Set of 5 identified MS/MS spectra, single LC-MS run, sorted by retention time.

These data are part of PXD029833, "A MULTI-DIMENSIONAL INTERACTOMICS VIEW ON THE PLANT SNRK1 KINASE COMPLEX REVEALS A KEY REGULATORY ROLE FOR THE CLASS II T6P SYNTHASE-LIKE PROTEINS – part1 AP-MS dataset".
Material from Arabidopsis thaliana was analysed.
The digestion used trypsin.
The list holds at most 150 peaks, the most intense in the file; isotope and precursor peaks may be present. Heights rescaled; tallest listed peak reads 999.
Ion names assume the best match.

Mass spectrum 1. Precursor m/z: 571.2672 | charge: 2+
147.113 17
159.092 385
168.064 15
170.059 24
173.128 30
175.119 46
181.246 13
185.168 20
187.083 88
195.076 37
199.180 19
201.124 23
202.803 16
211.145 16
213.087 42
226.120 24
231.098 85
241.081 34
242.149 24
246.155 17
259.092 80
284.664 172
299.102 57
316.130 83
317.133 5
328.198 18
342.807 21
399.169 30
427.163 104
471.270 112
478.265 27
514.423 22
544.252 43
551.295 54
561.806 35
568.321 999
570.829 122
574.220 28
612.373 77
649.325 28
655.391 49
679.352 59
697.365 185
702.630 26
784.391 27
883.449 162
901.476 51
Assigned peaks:
| m/z | ion |
|---|---|
| 175.119 | y1 +R |
| 246.155 | y2 +A |
| 471.270 | y4 +PQ |
| 568.321 | y5 +P |
| 284.664 | y5^2 |
| 697.365 | y6 +E |
| 883.449 | y7 +W |
| 259.092 | b2 +EE |
| 574.220 | b4 +WE |
| 551.295 | y5-NH3 |
| 679.352 | y6-H2O |
| 241.081 | b2-H2O |
| 427.163 | b3-H2O |
| 231.098 | a2 |
| 226.120 | internal-PQ |
| 316.130 | internal-EW |
| 159.092 | imm. W |
| 317.133 | internal-EW 13C |
Proposed peptide: EEWEPPQAR
Match probability: 0.99
PTMs: none
Theoretical neutral mass: 1140.5200 Da
Intensity explained: 72%
Cleavages seen: 6 of 8

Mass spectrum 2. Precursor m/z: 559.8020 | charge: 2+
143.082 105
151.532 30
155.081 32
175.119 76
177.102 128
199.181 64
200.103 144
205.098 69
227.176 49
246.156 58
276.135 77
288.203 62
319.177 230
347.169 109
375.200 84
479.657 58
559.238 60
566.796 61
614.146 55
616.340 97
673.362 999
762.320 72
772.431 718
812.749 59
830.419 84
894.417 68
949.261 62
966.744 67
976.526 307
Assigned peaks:
| m/z | ion |
|---|---|
| 175.119 | y1 +R |
| 246.156 | y2 +A |
| 375.200 | y3 +E |
| 616.340 | y5 +QL |
| 673.362 | y6 +G |
| 772.431 | y7 +V |
| 976.526 | y9 +GF |
| 143.082 | b2 +AA |
| 200.103 | b3 +G |
| 347.169 | b4 +F |
| 319.177 | a4 |
| 177.102 | internal-GF-CO |
| 205.098 | internal-GF |
| 276.135 | internal-AGF |
Proposed peptide: AAGFVGQLEAR
Match probability: 0.99
PTMs: none
Theoretical neutral mass: 1117.5880 Da
Intensity explained: 78%
Cleavages seen: 8 of 10

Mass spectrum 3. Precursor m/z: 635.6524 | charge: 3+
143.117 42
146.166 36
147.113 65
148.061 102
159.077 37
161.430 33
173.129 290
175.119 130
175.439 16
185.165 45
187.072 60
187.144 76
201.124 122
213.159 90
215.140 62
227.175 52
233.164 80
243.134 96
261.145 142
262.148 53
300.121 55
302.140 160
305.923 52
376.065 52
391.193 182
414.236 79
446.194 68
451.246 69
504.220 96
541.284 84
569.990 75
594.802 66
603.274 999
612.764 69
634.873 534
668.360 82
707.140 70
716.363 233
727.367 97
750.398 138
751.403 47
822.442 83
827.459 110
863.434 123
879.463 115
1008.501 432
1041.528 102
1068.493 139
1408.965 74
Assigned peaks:
| m/z | ion |
|---|---|
| 175.119 | y1 +R |
| 391.193 | y3 +SE |
| 603.274 | y5 +PD |
| 302.140 | y5^2 |
| 716.363 | y6 +L |
| 863.434 | y7 +F |
| 414.236 | b4 |
| 1041.528 | b10 |
| 594.802 | b11^2 +F |
| 143.117 | a2 |
| 300.121 | internal-DPS |
Proposed peptide: LGKDPSVETNFLPDSER as its M+1 isotope
Match probability: 0.90
PTMs: none
Theoretical neutral mass: 1902.9323 Da
Intensity explained: 36%
Cleavages seen: 6 of 16

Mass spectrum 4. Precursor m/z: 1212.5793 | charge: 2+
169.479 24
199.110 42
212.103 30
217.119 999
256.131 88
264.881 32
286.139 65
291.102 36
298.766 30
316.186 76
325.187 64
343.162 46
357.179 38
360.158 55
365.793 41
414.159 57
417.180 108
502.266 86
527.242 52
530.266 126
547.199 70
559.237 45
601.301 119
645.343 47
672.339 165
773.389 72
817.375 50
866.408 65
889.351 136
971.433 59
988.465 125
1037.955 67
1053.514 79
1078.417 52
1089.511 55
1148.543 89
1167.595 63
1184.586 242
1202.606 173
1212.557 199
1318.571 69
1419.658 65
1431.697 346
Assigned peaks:
| m/z | ion |
|---|---|
| 217.119 | y2 +PT |
| 316.186 | y3 +V |
| 360.158 | b3 +MLD |
| 417.180 | b4 +G |
| 530.266 | b5 +L |
| 601.301 | b6 +A |
| 672.339 | b7 +A |
| 773.389 | b8 +T |
| 988.465 | b10 +NT |
| 1202.606 | b12 +TI |
| 199.110 | y2-H2O |
| 1419.658 | y14-NH3 |
| 1184.586 | b12-H2O |
| 502.266 | a5 |
| 286.139 | internal-LDG |
| 357.179 | internal-DGLA |
Proposed peptide: MLDGLAATNTTISDQTDSTATVPT
Match probability: 0.90
PTMs: none
Theoretical neutral mass: 2423.1374 Da
Intensity explained: 56%
Cleavages seen: 10 of 23

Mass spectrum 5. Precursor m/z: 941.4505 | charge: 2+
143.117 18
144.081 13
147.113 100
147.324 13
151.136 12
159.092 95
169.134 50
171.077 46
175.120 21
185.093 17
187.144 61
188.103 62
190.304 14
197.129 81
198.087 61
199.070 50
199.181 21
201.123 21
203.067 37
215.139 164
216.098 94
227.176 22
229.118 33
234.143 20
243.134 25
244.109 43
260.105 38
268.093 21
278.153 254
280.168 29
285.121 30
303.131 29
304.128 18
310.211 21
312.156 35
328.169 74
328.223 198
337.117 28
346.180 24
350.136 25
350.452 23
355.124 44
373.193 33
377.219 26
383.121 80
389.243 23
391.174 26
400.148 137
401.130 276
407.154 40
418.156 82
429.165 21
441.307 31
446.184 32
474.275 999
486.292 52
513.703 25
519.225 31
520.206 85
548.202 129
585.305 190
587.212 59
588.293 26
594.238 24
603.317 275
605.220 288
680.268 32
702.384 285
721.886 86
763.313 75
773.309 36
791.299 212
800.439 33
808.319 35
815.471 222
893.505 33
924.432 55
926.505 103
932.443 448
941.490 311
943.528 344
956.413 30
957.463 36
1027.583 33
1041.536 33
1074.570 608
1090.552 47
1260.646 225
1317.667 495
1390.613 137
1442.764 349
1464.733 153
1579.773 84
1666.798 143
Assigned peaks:
| m/z | ion |
|---|---|
| 147.113 | y1 +K |
| 278.153 | y2 +M |
| 377.219 | y3 +V |
| 474.275 | y4 +P |
| 603.317 | y5 +E |
| 702.384 | y6 +V |
| 815.471 | y7 +I |
| 943.528 | y8 +Q |
| 1074.570 | y9 +M |
| 1260.646 | y10 +W |
| 1317.667 | y11 +G |
| 1464.733 | y12 +F |
| 1579.773 | y13 +D |
| 1666.798 | y14 +S |
| 216.098 | b2 +QS |
| 303.131 | b3 +S |
| 418.156 | b4 +D |
| 808.319 | b7 +FGW |
| 585.305 | y5-H2O |
| 926.505 | y8-NH3 |
| 198.087 | b2-H2O |
| 199.070 | b2-NH3 |
| 285.121 | b3-H2O |
| 400.148 | b4-H2O |
| 401.130 | b4-NH3 |
| 548.202 | b5-NH3 |
| 605.220 | b6-NH3 |
| 791.299 | b7-NH3 |
| 1390.613 | b12-H2O |
| 188.103 | a2 |
| 932.443 | prec-H2O^2 |
| 169.134 | internal-PV-CO |
| 197.129 | internal-PV |
| 201.123 | internal-VE-CO |
| 203.067 | internal-SD |
| 229.118 | internal-VE |
| 244.109 | internal-GW |
| 260.105 | internal-MQ |
| 328.169 | internal-PVM |
| 350.136 | internal-SDF |
| 373.193 | internal-MQI |
| 391.174 | internal-FGW |
| 407.154 | internal-SDFG |
| 446.184 | internal-WMQ |
| 159.092 | imm. W |
Proposed peptide: QSSDFGWMQIVEPVMK
Match probability: 0.99
PTMs: none
Theoretical neutral mass: 1880.8801 Da
Intensity explained: 74%
Cleavages seen: 14 of 15